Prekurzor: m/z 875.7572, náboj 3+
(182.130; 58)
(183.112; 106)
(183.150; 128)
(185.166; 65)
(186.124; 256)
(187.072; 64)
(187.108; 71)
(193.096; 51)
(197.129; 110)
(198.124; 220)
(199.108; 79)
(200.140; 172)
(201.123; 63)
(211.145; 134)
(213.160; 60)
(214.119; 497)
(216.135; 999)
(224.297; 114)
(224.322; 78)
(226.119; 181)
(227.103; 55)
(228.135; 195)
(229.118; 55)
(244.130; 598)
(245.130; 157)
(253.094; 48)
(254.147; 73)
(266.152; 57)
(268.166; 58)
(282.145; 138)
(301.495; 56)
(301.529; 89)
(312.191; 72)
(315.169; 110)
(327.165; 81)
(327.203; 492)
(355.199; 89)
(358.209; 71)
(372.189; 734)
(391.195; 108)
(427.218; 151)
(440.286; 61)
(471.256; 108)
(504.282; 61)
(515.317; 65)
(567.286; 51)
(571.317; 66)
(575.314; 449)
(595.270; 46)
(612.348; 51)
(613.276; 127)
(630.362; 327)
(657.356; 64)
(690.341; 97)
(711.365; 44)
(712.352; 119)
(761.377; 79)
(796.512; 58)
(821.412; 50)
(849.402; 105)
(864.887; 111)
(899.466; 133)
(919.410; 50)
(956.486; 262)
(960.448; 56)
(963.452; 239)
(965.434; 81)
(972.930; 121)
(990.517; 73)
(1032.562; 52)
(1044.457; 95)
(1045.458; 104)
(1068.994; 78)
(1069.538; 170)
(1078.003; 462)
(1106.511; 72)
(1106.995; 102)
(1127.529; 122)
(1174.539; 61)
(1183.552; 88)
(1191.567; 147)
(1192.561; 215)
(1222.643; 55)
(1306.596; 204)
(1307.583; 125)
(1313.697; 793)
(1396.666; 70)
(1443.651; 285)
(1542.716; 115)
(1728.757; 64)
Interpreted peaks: 391.195 -> y3, 504.282 -> y4, 575.314 -> y5, 690.341 -> y6, 761.377 -> y7, 963.452 -> y9, 1191.567 -> y11, 1306.596 -> y12, 1443.651 -> y13, 1542.716 -> y14, 1728.757 -> y16, 864.887 -> y16(2+), 972.930 -> y18(2+), 1078.003 -> y20(2+), 1127.529 -> y21(2+), 244.130 -> b2, 372.189 -> b3, 471.256 -> b4, 1174.539 -> y11-17, 1068.994 -> y20-18(2+), 226.119 -> b2-18, 216.135 -> a2, 312.191 -> int. PLT, 327.203 -> int. VQV, 427.218 -> int. PLTD, 1192.561 -> y11+i
Top candidate: [Carbamidomethyl]-SVQVPLTDGEVHDLDAMADAITDR
Reliability: 0.75
Observed mass: 2624.250 Da

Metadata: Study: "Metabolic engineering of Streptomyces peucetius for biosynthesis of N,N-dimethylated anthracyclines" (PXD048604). The sample was sourced from Streptomyces peucetius subsp. caesius. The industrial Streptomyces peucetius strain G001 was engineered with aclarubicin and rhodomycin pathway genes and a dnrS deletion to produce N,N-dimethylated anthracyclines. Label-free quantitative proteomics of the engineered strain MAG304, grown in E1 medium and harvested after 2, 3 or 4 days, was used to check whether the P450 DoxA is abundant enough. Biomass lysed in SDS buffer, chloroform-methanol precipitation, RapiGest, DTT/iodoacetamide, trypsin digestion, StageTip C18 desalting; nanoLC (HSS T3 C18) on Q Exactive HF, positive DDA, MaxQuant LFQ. The digesting enzyme was trypsin. Acquisition details: instrument Q Exactive HF, fragmentation HCD.